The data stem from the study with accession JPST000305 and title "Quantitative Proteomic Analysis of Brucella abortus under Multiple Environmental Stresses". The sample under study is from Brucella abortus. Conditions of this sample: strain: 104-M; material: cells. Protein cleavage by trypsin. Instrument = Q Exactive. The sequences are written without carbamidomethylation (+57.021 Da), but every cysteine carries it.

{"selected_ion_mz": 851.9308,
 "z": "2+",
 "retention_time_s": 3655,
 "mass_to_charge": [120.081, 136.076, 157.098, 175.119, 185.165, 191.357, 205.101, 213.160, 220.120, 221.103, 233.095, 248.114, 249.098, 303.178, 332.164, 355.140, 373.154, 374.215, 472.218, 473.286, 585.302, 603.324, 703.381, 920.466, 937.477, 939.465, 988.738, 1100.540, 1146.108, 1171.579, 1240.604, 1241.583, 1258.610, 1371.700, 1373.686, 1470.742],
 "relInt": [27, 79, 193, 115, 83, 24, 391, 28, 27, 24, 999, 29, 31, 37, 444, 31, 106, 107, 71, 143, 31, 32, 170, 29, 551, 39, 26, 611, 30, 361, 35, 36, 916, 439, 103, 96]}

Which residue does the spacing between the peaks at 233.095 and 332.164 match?
Peak-to-peak difference 99.069; matches valine (V), residue mass 99.068.

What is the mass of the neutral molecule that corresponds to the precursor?
By the relation M = (m/z − 1.00728) × 2, M is 1701.847 Da.

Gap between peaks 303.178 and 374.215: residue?
Subtraction gives 71.037, which matches the residue mass of alanine (A) (71.037).

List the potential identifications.
TMVISAYSFTEVAQR
Match confidence: 99%

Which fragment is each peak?
F immonium (120.081); Y immonium (136.076); y1 (175.119); int(VI-CO) (185.165); a2 (205.101); int(VI) (213.160); b2 (233.095); y2 (303.178); b3 (332.164); y3 (374.215); y4 (473.286); b6-H2O (585.302); b6 (603.324); y6 (703.381); y8 (937.477); y9 (1100.540); y10 (1171.579); y11-H2O (1240.604); y11-NH3 (1241.583); y11 (1258.610); y12 (1371.700); y13 (1470.742)

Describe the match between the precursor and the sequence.
Referenced to the computed m/z of 851.9271, the error is +4.4 ppm.

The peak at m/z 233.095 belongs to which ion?
The peak at m/z 233.095 is assigned to b2, which represents the first 2 residues (TM), charge 1+.